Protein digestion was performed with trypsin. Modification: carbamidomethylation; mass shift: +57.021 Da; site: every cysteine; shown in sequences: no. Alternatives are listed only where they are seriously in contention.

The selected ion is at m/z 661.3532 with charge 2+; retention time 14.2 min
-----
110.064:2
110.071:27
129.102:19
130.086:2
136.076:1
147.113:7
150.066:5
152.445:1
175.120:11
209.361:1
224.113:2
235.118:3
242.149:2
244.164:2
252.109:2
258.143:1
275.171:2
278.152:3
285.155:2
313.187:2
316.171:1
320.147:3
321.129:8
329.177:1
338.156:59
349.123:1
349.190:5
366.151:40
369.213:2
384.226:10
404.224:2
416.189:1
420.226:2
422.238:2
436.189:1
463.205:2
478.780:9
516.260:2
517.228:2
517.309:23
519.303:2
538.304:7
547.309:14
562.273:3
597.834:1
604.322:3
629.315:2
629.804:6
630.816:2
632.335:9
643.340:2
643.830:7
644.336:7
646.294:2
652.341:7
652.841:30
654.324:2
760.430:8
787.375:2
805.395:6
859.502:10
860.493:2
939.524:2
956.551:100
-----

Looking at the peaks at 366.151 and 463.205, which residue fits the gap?
That is a gap of 97.054, so it matches proline (P) (residue mass 97.053).

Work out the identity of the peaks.
175.12 (y1 +R), 404.22 (y4 +ATG), 517.31 (y5 +L), 632.34 (y6 +D), 760.43 (y7 +K), 859.50 (y8 +V), 956.55 (y9 +P), 478.78 (y9^2), 547.31 (y10^2 +H), 366.15 (b4), 463.21 (b5 +P), 562.27 (b6 +V), 805.40 (b8 +KD), 939.52 (y9-NH3), 538.30 (y10-H2O^2), 349.12 (b4-NH3), 338.16 (a4), 652.34 (precursor-H2O^2), 652.84 (precursor-NH3^2), 224.11 (int(NH-CO)), 235.12 (int(HP)), 252.11 (int(NH)), 110.07 (H immonium)

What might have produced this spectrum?
GGNHPVKDLATGR
Estimated confidence: very strong, 99%